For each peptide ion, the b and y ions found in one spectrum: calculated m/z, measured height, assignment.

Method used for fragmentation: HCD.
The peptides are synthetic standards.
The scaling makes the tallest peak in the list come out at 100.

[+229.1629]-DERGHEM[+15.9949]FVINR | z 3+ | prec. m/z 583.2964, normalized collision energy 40
175.1190:100 (y1)
289.1619:15 (y2)
315.6741:24 (b3^2)
344.1848:11 (b4^2)
345.1971:73 (b1)
398.2127:4 (y6^2)
402.2459:27 (y3)
412.7143:33 (b5^2)
474.2397:18 (b2)
477.2356:49 (b6^2)
501.3144:25 (y4)
550.7532:20 (b7^2)
624.2875:16 (b8^2)
630.3409:5 (b3)
648.3828:45 (y5)
673.8217:9 (b9^2)
687.3623:4 (b4)
702.3461:4 (y11^2)
787.3851:4 (b11^2)
824.4212:2 (b5)
924.4608:2 (y7)
953.4638:2 (b6)

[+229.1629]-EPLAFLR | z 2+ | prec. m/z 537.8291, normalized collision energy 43
175.1190:100 (y1)
288.2030:10 (y2)
358.7263:2 (y6^2)
359.2128:87 (b1)
435.2714:7 (y3)
456.2656:19 (b2)
506.3085:10 (y4)
569.3496:46 (b3)
619.3926:6 (y5)
640.3867:89 (b4)
716.4454:86 (y6)
787.4551:30 (b5)

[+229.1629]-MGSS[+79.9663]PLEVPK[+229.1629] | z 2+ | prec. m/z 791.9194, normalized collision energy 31
361.2107:13 (b1)
376.2757:20 (y1)
418.2321:11 (b2)
473.3285:100 (y2)
505.2642:8 (b3)
572.3969:14 (y3)
701.4395:5 (y4)
814.5236:1 (y5)
911.5764:10 (y6)
1011.4420:2 (b7)
1110.5104:1 (b8)

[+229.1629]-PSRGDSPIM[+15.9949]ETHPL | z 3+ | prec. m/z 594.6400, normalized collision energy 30
229.1547:100 (y2)
285.6817:1 (b3^2)
366.2136:3 (y3)
371.7059:25 (b5^2)
415.2219:4 (b6^2)
467.2613:3 (y4)
477.2417:1 (y8^2)
520.2903:7 (b8^2)
593.8080:5 (b9^2)
658.3293:17 (b10^2)
708.8531:33 (b11^2)
742.4045:4 (b5)
743.3392:1 (y6)
777.3826:46 (b12^2)
829.4365:1 (b6)
953.4761:1 (y8)
1040.5081:4 (y9)
1416.6991:3 (b11)

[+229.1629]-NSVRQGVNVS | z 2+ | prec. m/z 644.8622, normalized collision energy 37
106.0499:1 (y1)
205.1183:3 (y2)
344.2131:12 (b1)
407.7403:3 (b5^2)
431.2452:9 (b2)
436.2510:6 (b6^2)
485.7852:10 (b7^2)
530.3136:17 (b3)
542.8067:100 (b8^2)
592.3409:26 (b9^2)
686.4147:5 (b4)
759.4108:6 (y7)
858.4792:6 (y8)
871.4948:4 (b6)
945.5112:17 (y9)
970.5632:6 (b7)
1084.6061:16 (b8)

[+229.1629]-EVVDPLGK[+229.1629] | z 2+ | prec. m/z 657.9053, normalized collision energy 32
359.2128:14 (b1)
376.2757:3 (y1)
433.2972:8 (y2)
458.2812:14 (b2)
546.3813:3 (y3)
557.3496:11 (b3)
643.4340:100 (y4)
672.3766:86 (b4)
758.4610:14 (y5)
857.5294:11 (y6)
882.5134:3 (b6)
956.5978:8 (y7)

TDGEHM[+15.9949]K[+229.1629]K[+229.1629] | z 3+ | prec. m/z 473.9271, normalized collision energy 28
217.0819:22 (b2)
274.1034:20 (b3)
367.2704:85 (y2^2)
376.2757:39 (y1)
440.7881:98 (y3^2)
509.3176:100 (y4^2)
522.7527:17 (b7^2)
540.2049:17 (b5)
602.3496:54 (y6^2)
659.8631:17 (y7^2)

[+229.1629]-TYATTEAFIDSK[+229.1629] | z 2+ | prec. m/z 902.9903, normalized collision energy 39
331.2179:44 (b1)
376.2757:19 (y1)
463.3078:100 (y2)
494.2812:36 (b2)
565.3184:34 (b3)
578.3347:26 (y3)
666.3660:20 (b4)
691.4188:14 (y4)
767.4137:11 (b5)
838.4872:13 (y5)
896.4563:29 (b6)
909.5243:14 (y6)
967.4934:26 (b7)
1038.5669:6 (y7)
1114.5618:14 (b8)
1139.6146:7 (y8)
1227.6459:4 (b9)
1240.6622:6 (y9)
1311.6993:5 (y10)
1342.6729:9 (b10)
1474.7627:3 (y11)

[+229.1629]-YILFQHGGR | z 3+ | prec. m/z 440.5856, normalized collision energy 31
175.1190:7 (y1)
213.6140:33 (y4^2)
232.1404:4 (y2)
277.6433:2 (y5^2)
289.1619:55 (y3)
351.1775:5 (y6^2)
393.2336:28 (b1)
407.7196:2 (y7^2)
426.2208:78 (y4)
464.2616:1 (y8^2)
506.3176:84 (b2)
516.2974:1 (b6^2)
554.2794:28 (y5)
619.4017:100 (b3)
701.3478:18 (y6)
766.4701:32 (b4)
814.4318:4 (y7)
894.5287:14 (b5)